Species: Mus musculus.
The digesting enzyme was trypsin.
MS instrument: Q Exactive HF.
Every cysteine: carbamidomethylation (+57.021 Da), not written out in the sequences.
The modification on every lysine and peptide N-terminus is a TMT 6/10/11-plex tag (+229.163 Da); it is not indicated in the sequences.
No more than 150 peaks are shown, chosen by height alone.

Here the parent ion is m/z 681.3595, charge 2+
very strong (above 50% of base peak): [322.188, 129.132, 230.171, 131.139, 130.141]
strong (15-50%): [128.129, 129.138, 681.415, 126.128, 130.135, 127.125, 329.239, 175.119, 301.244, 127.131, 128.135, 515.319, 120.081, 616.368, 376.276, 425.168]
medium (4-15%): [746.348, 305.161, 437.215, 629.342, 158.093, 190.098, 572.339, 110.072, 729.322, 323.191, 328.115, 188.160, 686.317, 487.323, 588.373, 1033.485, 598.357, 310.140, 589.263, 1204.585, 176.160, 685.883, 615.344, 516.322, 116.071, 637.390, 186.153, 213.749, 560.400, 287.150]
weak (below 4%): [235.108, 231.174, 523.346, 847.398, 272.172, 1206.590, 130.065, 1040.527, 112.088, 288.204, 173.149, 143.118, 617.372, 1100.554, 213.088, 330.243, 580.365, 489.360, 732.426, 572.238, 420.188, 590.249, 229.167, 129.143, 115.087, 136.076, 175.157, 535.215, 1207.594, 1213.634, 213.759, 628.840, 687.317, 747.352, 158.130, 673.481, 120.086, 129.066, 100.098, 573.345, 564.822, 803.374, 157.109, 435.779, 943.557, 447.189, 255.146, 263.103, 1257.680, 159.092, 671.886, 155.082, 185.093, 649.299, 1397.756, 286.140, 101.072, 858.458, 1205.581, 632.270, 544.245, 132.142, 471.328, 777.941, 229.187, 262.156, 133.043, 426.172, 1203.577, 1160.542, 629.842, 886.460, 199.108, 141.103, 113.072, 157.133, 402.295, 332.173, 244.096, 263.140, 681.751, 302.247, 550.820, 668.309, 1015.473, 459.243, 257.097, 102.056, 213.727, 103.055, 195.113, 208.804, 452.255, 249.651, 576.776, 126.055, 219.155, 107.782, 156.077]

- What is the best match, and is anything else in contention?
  {"VWTPPDDFR": "99%"}

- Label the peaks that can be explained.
  112.088: R-NH3 immonium; 120.081: F immonium; 126.128: reporter; 127.125: reporter; 127.131: reporter; 128.129: reporter; 128.135: reporter; 129.132: reporter; 129.138: reporter; 129.143: reporter; 130.135: reporter; 130.141: reporter; 131.139: reporter; 132.142: reporter iso1; 157.109: y(1)-H2O; 158.093: y(1)-NH3; 159.092: W immonium; 175.119: y(1); 185.093: int PD-CO; 195.113: int PP; 199.108: int TP; 213.088: int PD; 230.171: whole tag; 231.174: whole tag iso1; 235.108: int DF-CO; 263.103: int DF; 301.244: a(1); 302.247: a(1) iso1; 305.161: y(2)-NH3; 310.140: int PPD; 322.188: y(2); 323.191: y(2) iso1; 328.115: int PDD; 329.239: b(1); 330.243: b(1) iso1; 420.188: y(3)-NH3; 425.168: int PPDD; 426.172: int PPDD iso1; 437.215: y(3); 487.323: a(2); 515.319: b(2); 516.322: b(2) iso1; 535.215: y(4)-NH3; 572.238: int PPDDF; 588.373: a(3); 598.357: b(3)-H2O; 616.368: b(3); 617.372: b(3) iso1; 632.270: y(5)-NH3; 649.299: y(5); 729.322: y(6)-NH3; 746.348: y(6); 747.352: y(6) iso1; 847.398: y(7); 1015.473: y(8)-H2O; 1033.485: y(8); 1040.527: b(7)